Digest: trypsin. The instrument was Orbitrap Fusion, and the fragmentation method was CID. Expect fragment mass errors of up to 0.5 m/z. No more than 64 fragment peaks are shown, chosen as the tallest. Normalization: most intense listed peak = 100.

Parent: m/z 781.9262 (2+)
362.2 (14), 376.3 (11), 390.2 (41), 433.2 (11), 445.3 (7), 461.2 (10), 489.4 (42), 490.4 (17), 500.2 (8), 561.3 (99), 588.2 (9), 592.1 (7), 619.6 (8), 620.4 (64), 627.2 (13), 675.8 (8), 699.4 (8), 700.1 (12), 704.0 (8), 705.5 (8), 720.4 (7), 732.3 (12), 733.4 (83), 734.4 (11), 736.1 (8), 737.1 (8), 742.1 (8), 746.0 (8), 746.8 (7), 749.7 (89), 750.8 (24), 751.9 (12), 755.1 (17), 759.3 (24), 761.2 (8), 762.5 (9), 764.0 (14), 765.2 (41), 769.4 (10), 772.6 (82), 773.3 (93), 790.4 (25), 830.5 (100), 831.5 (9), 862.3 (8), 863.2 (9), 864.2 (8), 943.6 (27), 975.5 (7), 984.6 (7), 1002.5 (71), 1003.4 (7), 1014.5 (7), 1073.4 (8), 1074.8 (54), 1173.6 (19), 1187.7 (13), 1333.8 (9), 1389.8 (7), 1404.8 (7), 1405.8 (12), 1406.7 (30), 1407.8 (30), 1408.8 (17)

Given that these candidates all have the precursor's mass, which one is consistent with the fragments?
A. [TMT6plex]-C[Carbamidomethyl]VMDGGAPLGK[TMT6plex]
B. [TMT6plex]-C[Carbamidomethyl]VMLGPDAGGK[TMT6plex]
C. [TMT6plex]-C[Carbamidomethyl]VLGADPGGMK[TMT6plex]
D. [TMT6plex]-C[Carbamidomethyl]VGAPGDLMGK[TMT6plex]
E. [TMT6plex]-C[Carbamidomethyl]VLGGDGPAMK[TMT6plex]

B fits best.

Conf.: 0.99
Peaks accounted for: 362.2 -> a1+ | 376.3 -> y1+ | 390.2 -> b1+ | 433.2 -> y2+ | 461.2 -> a2+ | 489.4 -> b2+ | 561.3 -> y4+ | 620.4 -> b3+ | 705.5 -> a4+ | 733.4 -> b4+ | 734.4 -> b4+ M+1 | 772.6 -> p-H2O++ | 790.4 -> b5+ | 830.5 -> y7+ | 831.5 -> y7+ M+1 | 943.6 -> y8+ | 984.6 -> b7-H2O+ | 1002.5 -> b7+ | 1003.4 -> b7+ M+1 | 1073.4 -> b8+ | 1074.8 -> y9+ | 1173.6 -> y10+ | 1187.7 -> b10+